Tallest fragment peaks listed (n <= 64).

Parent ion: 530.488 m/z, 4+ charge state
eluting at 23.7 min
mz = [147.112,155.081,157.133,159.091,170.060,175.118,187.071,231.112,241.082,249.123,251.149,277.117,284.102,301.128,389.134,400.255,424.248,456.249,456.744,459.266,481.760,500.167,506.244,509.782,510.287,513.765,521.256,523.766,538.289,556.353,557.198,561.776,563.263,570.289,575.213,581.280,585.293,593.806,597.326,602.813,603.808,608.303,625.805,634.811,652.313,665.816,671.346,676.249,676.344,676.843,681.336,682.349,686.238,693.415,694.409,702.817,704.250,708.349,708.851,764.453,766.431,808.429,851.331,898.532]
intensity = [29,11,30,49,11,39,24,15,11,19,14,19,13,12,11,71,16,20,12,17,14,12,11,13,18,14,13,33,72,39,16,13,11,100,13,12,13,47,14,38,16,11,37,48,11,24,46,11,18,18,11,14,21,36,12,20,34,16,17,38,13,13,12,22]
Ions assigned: 147.112 y1, 400.255 y4, 556.353 y5, 693.415 y6, 764.453 y7, 456.249 y8(2+), 570.289 y11(2+), 634.811 y12(2+), 708.349 y13(2+), 575.213 b5, 704.250 b6, 851.331 b7, 424.248 y8-CH4SO(2+), 538.289 y11-CH4SO(2+), 561.776 y11-NH3(2+), 602.813 y12-CH4SO(2+), 625.805 y12-H2O(2+), 676.344 y13-CH4SO(2+), 284.102 b2-H2O, 557.198 b5-H2O, 686.238 b6-H2O, 155.081 PG internal, 187.071 GE internal, 249.123 EF-CO internal, 277.117 EF internal, 159.091 immonium W, 676.843 y13-CH4SO(2+) 13C, 708.851 y13(2+) 13C
Candidate peptides:
* WN(+0.98)SGEEFEGGNM(+15.99)AHRPGVK (confidence 0.25)
Measured neutral mass: 2117.923 Da

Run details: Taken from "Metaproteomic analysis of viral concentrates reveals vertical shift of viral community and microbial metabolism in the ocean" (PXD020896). Experimental condition: organism: marine metagenome; material: seawater viral concentrate; extract: exoproteins 10 kDa to 0.2 µm, TCA/acetone precipitated. Proteolysis: trypsin. Fragmentation by HCD; spectra measured on Q Exactive.